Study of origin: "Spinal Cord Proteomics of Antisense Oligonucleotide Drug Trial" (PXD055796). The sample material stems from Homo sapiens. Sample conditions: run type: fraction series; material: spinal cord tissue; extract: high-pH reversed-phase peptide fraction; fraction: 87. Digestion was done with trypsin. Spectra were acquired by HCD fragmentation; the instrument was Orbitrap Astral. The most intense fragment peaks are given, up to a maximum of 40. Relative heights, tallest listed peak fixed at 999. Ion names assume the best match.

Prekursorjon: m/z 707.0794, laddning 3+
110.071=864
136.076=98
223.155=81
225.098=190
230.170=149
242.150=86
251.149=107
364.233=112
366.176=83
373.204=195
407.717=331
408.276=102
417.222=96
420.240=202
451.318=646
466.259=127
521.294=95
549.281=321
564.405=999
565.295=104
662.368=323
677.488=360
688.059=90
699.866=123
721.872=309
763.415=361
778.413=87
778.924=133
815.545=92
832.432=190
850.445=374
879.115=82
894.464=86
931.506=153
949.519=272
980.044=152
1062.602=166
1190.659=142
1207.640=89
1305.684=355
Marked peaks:
| m/z | ion |
|---|---|
| 451.318 | y(1) |
| 564.405 | y(2) |
| 677.488 | y(3) |
| 420.240 | b(1) |
| 549.281 | b(2) |
| 662.368 | b(3) |
| 763.415 | b(4) |
| 850.445 | b(5) |
| 949.519 | b(6) |
| 1062.602 | b(7) |
| 1190.659 | b(8) |
| 1305.684 | b(9) |
| 721.872 | b(10)^2+ |
| 778.413 | b(11)^2+ |
| 832.432 | b(5)-H2O |
| 931.506 | b(6)-H2O |
| 521.294 | a(2) |
| 223.155 | int(HL-CO) |
| 242.150 | int(LQ) |
| 251.149 | int(HL) |
| 364.233 | int(HLI) |
| 366.176 | int(DHL) |
| 110.071 | Imm-H |
Candidates, best first:
  [TMTpro]-DEITSVLQDHLIK[TMTpro] [0.99]
Modifications: a TMTpro tag on the N-terminus and a TMTpro tag on K13 | Chemical formula: C82[13C]14H161N19[15N]4O29 | Precursor mass error: -0.8 ppm | Intensity explained: 75% | Bond coverage: 12 of 12 | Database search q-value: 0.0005 | Source protein: E3 ubiquitin-protein ligase listerin (LTN1, O94822) | Location: 188-200 | Order not shown by the fragments: none